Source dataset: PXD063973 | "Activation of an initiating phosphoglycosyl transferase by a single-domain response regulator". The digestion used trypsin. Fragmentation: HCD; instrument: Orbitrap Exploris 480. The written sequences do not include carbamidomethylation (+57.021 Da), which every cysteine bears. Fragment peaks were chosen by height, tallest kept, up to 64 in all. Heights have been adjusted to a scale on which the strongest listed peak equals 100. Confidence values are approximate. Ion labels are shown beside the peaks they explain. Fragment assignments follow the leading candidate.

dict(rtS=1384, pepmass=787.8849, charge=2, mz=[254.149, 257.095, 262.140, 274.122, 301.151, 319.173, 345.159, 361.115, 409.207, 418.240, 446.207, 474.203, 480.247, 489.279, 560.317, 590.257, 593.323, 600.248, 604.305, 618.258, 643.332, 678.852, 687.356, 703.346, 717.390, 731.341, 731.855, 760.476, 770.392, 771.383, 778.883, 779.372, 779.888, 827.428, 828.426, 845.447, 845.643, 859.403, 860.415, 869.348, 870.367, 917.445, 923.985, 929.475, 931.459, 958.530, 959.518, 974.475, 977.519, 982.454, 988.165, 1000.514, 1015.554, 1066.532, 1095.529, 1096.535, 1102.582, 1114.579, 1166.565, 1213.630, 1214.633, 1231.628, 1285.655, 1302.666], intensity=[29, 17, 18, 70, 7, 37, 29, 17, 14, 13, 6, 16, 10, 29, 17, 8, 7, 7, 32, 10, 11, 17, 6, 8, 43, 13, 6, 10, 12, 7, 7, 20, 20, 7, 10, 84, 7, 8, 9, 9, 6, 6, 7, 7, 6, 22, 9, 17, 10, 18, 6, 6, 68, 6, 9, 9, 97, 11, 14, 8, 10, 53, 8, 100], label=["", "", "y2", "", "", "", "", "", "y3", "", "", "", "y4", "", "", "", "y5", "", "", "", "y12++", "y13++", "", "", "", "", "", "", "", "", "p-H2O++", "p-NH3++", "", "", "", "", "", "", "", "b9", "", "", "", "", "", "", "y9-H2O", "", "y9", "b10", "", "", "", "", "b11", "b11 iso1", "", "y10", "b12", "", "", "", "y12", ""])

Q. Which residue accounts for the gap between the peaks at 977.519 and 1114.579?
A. The separation is 137.060, consistent with histidine (H) at residue mass 137.059.

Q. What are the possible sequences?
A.
  SMAGNHEAAILAFDK, probability 99%